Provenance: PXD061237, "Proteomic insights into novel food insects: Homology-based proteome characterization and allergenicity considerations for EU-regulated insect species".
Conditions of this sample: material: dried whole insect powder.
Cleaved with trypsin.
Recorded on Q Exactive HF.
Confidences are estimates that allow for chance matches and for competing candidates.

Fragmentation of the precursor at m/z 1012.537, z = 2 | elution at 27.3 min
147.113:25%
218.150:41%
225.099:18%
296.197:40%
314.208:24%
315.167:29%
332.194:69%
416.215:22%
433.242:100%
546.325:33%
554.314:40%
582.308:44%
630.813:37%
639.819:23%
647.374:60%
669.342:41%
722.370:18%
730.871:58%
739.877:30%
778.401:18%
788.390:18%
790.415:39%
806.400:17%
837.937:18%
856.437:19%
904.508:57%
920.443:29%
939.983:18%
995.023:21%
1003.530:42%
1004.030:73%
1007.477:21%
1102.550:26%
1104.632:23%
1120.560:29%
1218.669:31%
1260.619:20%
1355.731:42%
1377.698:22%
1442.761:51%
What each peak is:
- 147.113: y1 +K
- 218.150: y2 +A
- 332.194: y3 +N
- 433.242: y4 +T
- 546.325: y5 +L
- 647.374: y6 +T
- 904.508: y9 +GTV
- 1104.632: y11 +SI
- 1218.669: y12 +N
- 1355.731: y13 +H
- 1442.761: y14 +S
- 790.415: y15^2 +H
- 314.208: b3 +LSL
- 582.308: b5 +MH
- 669.342: b6 +S
- 806.400: b7 +H
- 920.443: b8 +N
- 1007.477: b9 +S
- 1120.560: b10 +I
- 639.819: b12^2 +GT
- 1377.698: b13 +V
- 739.877: b14^2 +T
- 315.167: y3-NH3
- 416.215: y4-NH3
- 296.197: b3-H2O
- 788.390: b7-H2O
- 1102.550: b10-H2O
- 1260.619: b12-H2O
- 630.813: b12-H2O^2
- 730.871: b14-H2O^2
- 837.937: b16-H2O^2
- 554.314: a5
- 778.401: a7
- 1003.530: precursor-H2O^2
- 1004.030: precursor-NH3^2
- 225.099: int HS
Proposed sequence: LSLMHSHNSIGTVTLTNAK, 99%
Modifications: none
Elemental formula: C86H146N26O28S
Monoisotopic mass: 2023.0521 Da
Explained intensity: 95%
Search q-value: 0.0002
Residues the ladder does not order: L1-L3, G11-T12